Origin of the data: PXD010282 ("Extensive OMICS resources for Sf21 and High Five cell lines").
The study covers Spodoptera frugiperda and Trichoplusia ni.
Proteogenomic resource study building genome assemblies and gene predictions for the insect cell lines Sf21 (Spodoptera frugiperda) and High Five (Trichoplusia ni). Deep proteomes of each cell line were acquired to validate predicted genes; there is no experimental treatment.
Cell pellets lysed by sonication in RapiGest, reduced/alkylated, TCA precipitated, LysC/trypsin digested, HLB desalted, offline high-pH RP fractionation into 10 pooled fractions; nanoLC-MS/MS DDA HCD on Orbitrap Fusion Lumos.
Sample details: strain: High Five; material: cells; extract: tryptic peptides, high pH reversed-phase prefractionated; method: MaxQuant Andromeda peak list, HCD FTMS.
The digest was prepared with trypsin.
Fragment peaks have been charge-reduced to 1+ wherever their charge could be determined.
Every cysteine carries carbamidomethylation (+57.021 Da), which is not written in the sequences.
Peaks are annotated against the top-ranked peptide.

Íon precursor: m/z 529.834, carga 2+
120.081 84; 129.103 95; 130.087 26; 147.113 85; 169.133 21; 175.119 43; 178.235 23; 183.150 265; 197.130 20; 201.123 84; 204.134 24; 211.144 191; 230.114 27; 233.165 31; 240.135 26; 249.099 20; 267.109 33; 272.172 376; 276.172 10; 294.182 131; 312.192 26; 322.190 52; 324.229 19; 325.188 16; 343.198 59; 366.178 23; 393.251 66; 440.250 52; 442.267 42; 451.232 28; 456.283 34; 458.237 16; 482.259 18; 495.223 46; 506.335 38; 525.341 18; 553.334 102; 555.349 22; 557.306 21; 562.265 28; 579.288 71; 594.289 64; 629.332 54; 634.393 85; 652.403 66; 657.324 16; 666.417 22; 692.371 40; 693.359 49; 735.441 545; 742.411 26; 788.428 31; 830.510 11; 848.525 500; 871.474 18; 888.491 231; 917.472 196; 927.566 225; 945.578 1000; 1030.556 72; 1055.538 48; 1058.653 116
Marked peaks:
  147.113 y1
  294.182 y2
  393.251 y3
  506.335 y4
  634.393 y5
  735.441 y6
  848.525 y7
  945.578 y8
  211.144 b2
  324.229 b3
  553.334 b5
  666.417 b6
  129.103 y1-H2O
  130.087 y1-NH3
  276.172 y2-H2O
  830.510 y7-H2O
  927.566 y8-H2O
  183.150 a2
  525.341 a5
  230.114 internal TQ
  312.192 internal PLT
  325.188 internal LTQ-H2O
  343.198 internal LTQ
  440.250 internal PLTQ
  442.267 internal TQIV
  456.283 internal LTQI
  652.403 internal PLTQIV
  120.081 F immonium
Top hit: LPLTQIVFK
Estimated confidence: 99%
Modified residues: none
Monoisotopic mass: 1057.6536 Da
Matched intensity: 66%
Backbone bonds with an ion: 8 of 8
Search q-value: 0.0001
Protein: Prolyl endopeptidase (LOC113496371, A0A7E5VSN9)
Taxon: Trichoplusia ni
Measured neutral mass: 1057.653 Da
Order taken from the database: none